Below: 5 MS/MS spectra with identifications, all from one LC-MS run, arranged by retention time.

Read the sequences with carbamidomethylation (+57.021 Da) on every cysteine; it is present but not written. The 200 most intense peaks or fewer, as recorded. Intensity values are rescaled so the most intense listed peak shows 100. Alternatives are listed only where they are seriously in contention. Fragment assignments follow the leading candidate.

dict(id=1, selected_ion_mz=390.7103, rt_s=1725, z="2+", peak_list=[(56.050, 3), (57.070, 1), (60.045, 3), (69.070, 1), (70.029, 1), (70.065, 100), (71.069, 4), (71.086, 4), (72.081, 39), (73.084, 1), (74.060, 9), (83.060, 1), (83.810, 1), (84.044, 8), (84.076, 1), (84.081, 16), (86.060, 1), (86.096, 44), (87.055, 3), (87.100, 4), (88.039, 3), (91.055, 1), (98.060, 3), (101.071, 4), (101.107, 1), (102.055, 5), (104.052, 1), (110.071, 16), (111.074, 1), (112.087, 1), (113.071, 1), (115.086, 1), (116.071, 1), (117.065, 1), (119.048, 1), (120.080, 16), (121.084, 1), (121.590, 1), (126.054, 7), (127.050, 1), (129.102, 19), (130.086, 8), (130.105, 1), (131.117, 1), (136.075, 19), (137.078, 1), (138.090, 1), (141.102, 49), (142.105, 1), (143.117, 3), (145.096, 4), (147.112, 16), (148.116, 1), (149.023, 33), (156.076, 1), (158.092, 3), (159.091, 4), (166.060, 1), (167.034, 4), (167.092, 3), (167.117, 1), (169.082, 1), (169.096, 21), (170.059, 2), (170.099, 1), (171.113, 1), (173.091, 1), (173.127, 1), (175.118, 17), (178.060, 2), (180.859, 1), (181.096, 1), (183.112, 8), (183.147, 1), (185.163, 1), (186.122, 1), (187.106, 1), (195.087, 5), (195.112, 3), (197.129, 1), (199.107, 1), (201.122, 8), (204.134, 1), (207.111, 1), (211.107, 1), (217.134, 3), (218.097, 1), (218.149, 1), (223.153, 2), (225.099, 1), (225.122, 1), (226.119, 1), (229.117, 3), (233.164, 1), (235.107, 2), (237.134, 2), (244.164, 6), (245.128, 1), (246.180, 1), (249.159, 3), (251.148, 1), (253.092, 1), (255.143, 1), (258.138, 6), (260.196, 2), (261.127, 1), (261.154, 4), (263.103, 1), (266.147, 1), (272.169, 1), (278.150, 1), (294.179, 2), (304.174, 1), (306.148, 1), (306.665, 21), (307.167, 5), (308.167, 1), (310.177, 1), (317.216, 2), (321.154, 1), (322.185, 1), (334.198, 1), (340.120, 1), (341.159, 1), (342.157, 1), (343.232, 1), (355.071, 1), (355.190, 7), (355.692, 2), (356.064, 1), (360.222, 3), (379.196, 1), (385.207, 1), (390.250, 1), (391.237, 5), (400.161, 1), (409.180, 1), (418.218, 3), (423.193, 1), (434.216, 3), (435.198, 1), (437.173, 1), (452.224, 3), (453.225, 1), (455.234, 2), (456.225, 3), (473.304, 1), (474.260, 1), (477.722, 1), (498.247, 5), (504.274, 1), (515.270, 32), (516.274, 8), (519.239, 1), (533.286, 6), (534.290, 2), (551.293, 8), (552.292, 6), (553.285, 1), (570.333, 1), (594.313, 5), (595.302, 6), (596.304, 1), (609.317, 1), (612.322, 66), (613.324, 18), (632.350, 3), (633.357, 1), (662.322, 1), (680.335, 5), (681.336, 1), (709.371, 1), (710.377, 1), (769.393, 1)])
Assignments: 175.118 -> y1 | 418.218 -> y3 | 515.270 -> y4 | 258.138 -> y4^2 | 612.322 -> y5 | 306.665 -> y5^2 | 709.371 -> y6 | 355.190 -> y6^2 | 169.096 -> b2 | 266.147 -> b3 | 158.092 -> y1-17 | 498.247 -> y4-17 | 595.302 -> y5-17 | 141.102 -> a2 | 167.117 -> internal-PP-28 | 195.112 -> internal-PP | 341.159 -> internal-PGW | 70.065 -> Imm-P | 112.087 -> Imm-R-17 | 159.091 -> Imm-W | 71.069 -> Imm-P+i | 142.105 -> a2+i | 170.099 -> b2+i | 307.167 -> y5^2+i | 355.692 -> y6^2+i | 516.274 -> y4+i | 596.304 -> y5-17+i | 613.324 -> y5+i | 710.377 -> y6+i
ID: APPPGWR (confidence 98%)
Chemical formula: C37H53N11O8
Calculated mass: 779.4079 Da
Protein's organism: Mytilus edulis

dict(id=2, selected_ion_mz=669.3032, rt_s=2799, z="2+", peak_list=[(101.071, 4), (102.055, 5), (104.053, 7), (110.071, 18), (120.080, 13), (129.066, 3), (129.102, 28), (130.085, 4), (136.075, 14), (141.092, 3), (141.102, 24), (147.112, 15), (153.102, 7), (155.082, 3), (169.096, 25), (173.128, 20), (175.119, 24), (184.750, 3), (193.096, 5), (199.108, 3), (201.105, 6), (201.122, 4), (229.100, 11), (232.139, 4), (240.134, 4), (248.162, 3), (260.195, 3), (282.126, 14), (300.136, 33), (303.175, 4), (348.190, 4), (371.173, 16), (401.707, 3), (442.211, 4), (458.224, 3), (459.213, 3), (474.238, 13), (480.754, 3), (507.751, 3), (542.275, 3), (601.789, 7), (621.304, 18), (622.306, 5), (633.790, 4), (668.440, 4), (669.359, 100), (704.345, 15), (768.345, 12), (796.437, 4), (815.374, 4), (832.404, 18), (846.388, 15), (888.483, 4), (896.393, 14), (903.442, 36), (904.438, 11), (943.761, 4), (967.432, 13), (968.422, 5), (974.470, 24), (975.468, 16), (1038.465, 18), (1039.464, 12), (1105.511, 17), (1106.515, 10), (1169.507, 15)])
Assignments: 175.119 -> y1 | 232.139 -> y2 | 303.175 -> y3 | 474.238 -> y5 | 621.304 -> y6 | 768.345 -> y7 | 896.393 -> y8 | 967.432 -> y9 | 1038.465 -> y10 | 1169.507 -> y11 | 633.790 -> y12^2 | 169.096 -> b2 | 300.136 -> b3 | 371.173 -> b4 | 442.211 -> b5 | 704.345 -> y7-64 | 832.404 -> y8-64 | 903.442 -> y9-64 | 974.470 -> y10-64 | 1105.511 -> y11-64 | 601.789 -> y12-64^2 | 282.126 -> b3-18 | 141.102 -> a2 | 129.066 -> internal-AG | 201.105 -> internal-PM-28 | 229.100 -> internal-PM | 101.071 -> Imm-Q | 104.053 -> Imm-M | 120.080 -> Imm-F | 622.306 -> y6+i | 904.438 -> y9-64+i | 975.468 -> y10-64+i | 1039.464 -> y10+i | 1106.515 -> y11-64+i
ID: APMAAQM(+15.99)FGNAGR (confidence 90%)
Chemical formula: C55H88N18O17S2
Calculated mass: 1336.6016 Da

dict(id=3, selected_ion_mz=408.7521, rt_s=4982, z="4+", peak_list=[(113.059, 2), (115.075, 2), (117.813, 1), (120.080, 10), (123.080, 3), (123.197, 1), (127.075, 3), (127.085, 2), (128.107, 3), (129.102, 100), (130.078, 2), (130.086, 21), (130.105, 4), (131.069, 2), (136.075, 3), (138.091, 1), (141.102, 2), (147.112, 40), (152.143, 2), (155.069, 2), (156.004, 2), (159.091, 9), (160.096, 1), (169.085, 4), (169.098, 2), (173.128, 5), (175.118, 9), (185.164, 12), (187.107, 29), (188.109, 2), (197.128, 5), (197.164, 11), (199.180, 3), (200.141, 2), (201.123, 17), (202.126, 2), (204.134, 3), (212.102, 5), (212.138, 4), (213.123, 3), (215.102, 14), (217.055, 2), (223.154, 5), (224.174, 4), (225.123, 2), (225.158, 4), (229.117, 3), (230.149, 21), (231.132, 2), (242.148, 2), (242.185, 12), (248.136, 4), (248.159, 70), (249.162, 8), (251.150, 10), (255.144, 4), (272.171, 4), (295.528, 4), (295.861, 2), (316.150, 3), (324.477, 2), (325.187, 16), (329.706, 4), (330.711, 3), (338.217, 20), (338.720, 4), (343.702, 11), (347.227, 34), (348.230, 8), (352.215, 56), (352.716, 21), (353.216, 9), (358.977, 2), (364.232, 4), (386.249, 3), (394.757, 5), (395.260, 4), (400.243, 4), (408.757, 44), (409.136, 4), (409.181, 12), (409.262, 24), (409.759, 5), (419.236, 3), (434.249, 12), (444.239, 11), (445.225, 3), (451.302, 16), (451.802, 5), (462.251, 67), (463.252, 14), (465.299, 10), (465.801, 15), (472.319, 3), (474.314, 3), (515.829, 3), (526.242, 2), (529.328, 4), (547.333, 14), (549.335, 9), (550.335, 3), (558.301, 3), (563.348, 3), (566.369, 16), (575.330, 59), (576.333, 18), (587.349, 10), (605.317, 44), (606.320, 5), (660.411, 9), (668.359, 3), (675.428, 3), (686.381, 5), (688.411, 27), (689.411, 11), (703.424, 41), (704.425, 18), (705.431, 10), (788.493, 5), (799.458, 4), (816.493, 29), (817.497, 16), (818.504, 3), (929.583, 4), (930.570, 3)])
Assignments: 147.112 -> y1 | 248.159 -> y2 | 347.227 -> y3 | 462.251 -> y4 | 575.330 -> y5 | 242.185 -> b2 | 566.369 -> b5 | 703.424 -> b6 | 352.215 -> b6^2 | 929.583 -> b8 | 465.299 -> b8^2 | 529.328 -> b9^2 | 129.102 -> y1-18 | 130.086 -> y1-17 | 230.149 -> y2-18 | 231.132 -> y2-17 | 444.239 -> y4-18 | 445.225 -> y4-17 | 799.458 -> y7-17 | 224.174 -> b2-18 | 225.158 -> b2-17 | 549.335 -> b5-17 | 343.702 -> b6-17^2 | 400.243 -> b7-17^2 | 675.428 -> a6 | 816.493 -> parent^2 | 173.128 -> internal-VT-28 | 187.107 -> internal-DV-28 | 201.123 -> internal-VT | 212.102 -> internal-PN | 215.102 -> internal-DV | 223.154 -> internal-LH-28 | 229.117 -> internal-LD | 242.148 -> internal-IQ | 251.150 -> internal-LH | 316.150 -> internal-DVT | 325.187 -> internal-LPN | 364.232 -> internal-LHL | 688.411 -> internal-PNLHLI | 130.105 -> y1-18+i | 188.109 -> internal-DV-28+i | 202.126 -> internal-VT+i | 249.162 -> y2+i | 348.230 -> y3+i | 352.716 -> b6^2+i | 353.216 -> b6^2+2i | 463.252 -> y4+i | 550.335 -> b5-17+i | 576.333 -> y5+i | 689.411 -> internal-PNLHLI+i | 704.425 -> b6+i | 705.431 -> b6+2i
ID: KLPNLHLIQLDVTK (confidence 99%)
Chemical formula: C75H130N20O20
Calculated mass: 1630.9770 Da
Protein's organism: Mytilus edulis

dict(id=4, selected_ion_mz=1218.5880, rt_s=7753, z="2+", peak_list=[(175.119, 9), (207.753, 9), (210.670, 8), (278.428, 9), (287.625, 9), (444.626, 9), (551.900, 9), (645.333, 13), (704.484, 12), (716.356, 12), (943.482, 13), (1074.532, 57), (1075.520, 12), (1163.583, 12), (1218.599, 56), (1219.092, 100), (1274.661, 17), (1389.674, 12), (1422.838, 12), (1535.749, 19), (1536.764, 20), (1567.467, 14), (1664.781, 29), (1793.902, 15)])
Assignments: 175.119 -> y1 | 645.333 -> y5 | 716.356 -> y6 | 943.482 -> y8 | 1074.532 -> y9 | 1274.661 -> y11 | 1535.749 -> y13 | 1664.781 -> y14 | 1536.764 -> y13+i
ID: GTLGEADKEFNSIMNLANEVQR (confidence 90%)
Chemical formula: C102H166N30O37S
Calculated mass: 2435.1751 Da
Protein's organism: Mytilus edulis

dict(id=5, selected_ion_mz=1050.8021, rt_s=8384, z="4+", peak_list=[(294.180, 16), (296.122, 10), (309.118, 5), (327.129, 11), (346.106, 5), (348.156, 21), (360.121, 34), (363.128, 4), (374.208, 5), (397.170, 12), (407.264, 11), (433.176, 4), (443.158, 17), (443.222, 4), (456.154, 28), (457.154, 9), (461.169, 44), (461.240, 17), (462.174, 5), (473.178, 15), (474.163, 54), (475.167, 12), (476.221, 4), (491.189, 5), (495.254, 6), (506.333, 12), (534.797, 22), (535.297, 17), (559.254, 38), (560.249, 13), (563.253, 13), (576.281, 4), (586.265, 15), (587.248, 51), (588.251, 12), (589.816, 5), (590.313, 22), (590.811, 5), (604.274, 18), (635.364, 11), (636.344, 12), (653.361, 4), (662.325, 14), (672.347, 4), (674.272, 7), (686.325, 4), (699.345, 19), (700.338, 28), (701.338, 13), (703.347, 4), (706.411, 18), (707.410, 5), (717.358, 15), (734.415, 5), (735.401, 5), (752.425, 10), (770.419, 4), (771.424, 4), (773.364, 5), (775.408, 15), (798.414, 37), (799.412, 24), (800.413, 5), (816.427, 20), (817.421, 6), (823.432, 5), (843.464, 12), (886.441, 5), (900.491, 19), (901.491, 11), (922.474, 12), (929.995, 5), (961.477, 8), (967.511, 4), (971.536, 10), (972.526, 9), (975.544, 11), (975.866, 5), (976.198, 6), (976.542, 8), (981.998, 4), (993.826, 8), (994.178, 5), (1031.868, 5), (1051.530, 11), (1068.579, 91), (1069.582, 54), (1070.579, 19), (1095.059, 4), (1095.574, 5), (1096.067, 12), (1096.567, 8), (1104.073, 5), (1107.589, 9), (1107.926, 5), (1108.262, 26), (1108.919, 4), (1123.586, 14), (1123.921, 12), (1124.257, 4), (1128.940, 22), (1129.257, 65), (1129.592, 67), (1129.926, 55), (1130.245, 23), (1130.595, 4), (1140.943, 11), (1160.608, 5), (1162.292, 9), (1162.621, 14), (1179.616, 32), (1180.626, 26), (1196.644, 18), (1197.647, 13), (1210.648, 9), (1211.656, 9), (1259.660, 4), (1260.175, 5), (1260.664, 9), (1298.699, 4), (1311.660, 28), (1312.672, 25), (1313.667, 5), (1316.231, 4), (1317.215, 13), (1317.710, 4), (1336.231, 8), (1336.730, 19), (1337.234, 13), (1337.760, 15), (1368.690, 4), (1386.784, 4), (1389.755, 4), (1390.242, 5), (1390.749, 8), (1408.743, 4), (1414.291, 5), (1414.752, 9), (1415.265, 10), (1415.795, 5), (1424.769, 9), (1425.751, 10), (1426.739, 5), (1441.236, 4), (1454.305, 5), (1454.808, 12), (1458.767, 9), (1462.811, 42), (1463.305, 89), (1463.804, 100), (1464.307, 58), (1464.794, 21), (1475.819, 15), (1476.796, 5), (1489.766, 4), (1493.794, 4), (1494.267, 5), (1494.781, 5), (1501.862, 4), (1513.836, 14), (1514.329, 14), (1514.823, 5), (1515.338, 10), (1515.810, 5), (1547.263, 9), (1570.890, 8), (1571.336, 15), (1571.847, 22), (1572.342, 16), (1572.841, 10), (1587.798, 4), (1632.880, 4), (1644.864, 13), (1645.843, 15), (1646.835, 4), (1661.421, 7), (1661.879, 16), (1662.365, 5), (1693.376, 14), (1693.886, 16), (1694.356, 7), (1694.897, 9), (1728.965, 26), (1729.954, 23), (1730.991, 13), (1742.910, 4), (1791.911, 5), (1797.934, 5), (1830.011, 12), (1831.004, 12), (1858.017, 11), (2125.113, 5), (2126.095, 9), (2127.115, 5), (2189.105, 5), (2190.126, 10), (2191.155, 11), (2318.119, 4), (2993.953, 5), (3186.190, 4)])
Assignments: 294.180 -> y2 | 407.264 -> y3 | 506.333 -> y4 | 635.364 -> y5 | 706.411 -> y6 | 843.464 -> y7 | 900.491 -> y8 | 971.536 -> y9 | 1068.579 -> y10 | 534.797 -> y10^2 | 1196.644 -> y11 | 1311.660 -> y12 | 1424.769 -> y13 | 1587.798 -> y14 | 1644.864 -> y15 | 1791.911 -> y16 | 1179.616 -> y21^2 | 1336.231 -> y24^2 | 1414.291 -> y26^2 | 1462.811 -> y27^2 | 975.544 -> y27^3 | 1128.940 -> y31^3 | 491.189 -> b4 | 604.274 -> b5 | 717.358 -> b6 | 816.427 -> b7 | 589.816 -> y11-18^2 | 590.313 -> y11-17^2 | 1454.305 -> y27-17^2 | 327.129 -> b3-17 | 473.178 -> b4-18 | 474.163 -> b4-17 | 586.265 -> b5-18 | 587.248 -> b5-17 | 653.361 -> b6-64 | 699.345 -> b6-18 | 700.338 -> b6-17 | 752.425 -> b7-64 | 798.414 -> b7-18 | 1096.067 -> b20-18^2 | 1298.699 -> b24-17^2 | 1493.794 -> b27-18^2 | 1494.267 -> b27-17^2 | 576.281 -> a5 | 348.156 -> internal-SM(+15.99)I | 360.121 -> internal-PM(+15.99)D | 374.208 -> internal-M(+15.99)IL | 461.169 -> internal-PM(+15.99)DT | 461.240 -> internal-SM(+15.99)IL | 563.253 -> internal-PAGHAE | 462.174 -> internal-PM(+15.99)DT+i | 475.167 -> b4-17+i | 535.297 -> y10^2+i | 588.251 -> b5-17+i | 590.811 -> y11-17^2+i | 701.338 -> b6-17+i | 707.410 -> y6+i | 799.412 -> b7-18+i | 800.413 -> b7-18+2i | 901.491 -> y8+i | 1069.582 -> y10+i | 1070.579 -> y10+2i | 1096.567 -> b20-18^2+i | 1197.647 -> y11+i | 1312.672 -> y12+i | 1313.667 -> y12+2i | 1336.730 -> y24^2+i | 1337.234 -> y24^2+2i | 1454.808 -> y27-17^2+i | 1463.305 -> y27^2+i | 1463.804 -> y27^2+2i | 1464.307 -> y27^2+3i
ID: QQSM(+15.99)ILVPM(+15.99)DTPGVTIVRPLTVFGYLDQPAGHAEVLFK (confidence 99%)
Chemical formula: C191H303N47O55S2
Calculated mass: 4199.1799 Da

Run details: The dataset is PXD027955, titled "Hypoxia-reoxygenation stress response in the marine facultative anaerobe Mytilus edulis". The origin of the sample is Mytilus edulis. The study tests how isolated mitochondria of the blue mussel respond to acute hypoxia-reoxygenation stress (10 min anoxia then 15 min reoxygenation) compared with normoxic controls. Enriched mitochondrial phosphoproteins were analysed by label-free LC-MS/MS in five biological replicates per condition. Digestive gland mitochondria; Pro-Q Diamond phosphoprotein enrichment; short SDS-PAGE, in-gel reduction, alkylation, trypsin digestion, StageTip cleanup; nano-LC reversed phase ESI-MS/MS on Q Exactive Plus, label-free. Sample details: material: digestive gland mitochondria; extract: phosphoprotein enrichment; treatment: normoxic control. The sample was digested using trypsin.